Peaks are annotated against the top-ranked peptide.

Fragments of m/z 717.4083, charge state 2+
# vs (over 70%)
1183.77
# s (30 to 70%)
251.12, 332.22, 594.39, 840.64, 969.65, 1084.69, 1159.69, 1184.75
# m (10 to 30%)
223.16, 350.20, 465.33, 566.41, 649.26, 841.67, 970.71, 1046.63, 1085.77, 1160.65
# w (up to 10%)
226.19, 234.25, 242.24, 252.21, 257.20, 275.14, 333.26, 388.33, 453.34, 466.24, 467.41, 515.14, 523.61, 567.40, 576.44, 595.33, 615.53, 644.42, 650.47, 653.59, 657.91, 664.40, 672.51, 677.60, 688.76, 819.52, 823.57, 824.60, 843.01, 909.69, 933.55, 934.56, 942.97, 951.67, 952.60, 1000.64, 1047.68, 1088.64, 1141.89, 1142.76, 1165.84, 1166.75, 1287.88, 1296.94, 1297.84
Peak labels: 223.16 -> a(2); 234.25 -> b(2)-NH3; 251.12 -> b(2); 257.20 -> y(2)-H2O; 332.22 -> b(3)-H2O; 350.20 -> b(3); 388.33 -> y(3); 465.33 -> b(4); 466.24 -> b(4) isotope; 566.41 -> a(5); 576.44 -> b(5)-H2O; 594.39 -> b(5); 595.33 -> b(5) isotope; 615.53 -> y(5); 649.26 -> y(11)^2; 819.52 -> b(7); 823.57 -> y(7)-NH3; 824.60 -> y(7)-NH3 isotope; 840.64 -> y(7); 841.67 -> y(7) isotope; 933.55 -> b(8); 951.67 -> y(8)-H2O; 952.60 -> y(8)-NH3; 969.65 -> y(8); 970.71 -> y(8) isotope; 1046.63 -> b(9); 1047.68 -> b(9) isotope; 1084.69 -> y(9); 1085.77 -> y(9) isotope; 1159.69 -> b(10); 1160.65 -> b(10) isotope; 1165.84 -> y(10)-H2O; 1183.77 -> y(10); 1184.75 -> y(10) isotope; 1287.88 -> b(11); 1296.94 -> y(11); 1297.84 -> y(11) isotope
Hits:
* HLVDEPQNLIKK, 0.99
Mods: none
Elemental formula: C64H108N18O19
Calculated monoisotopic mass: 1432.8038 Da
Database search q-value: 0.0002
Order taken from the database: P6-Q7

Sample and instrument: The origin of the sample is Ovis aries. The sample: strain: Ile-de-France; material: granulosa cells from preovulatory follicles; fraction: gel band 1. Digestion enzyme: trypsin. Spectra were acquired on LTQ Orbitrap Velos. Fragments were measured at unit resolution, so match them within 0.5 m/z.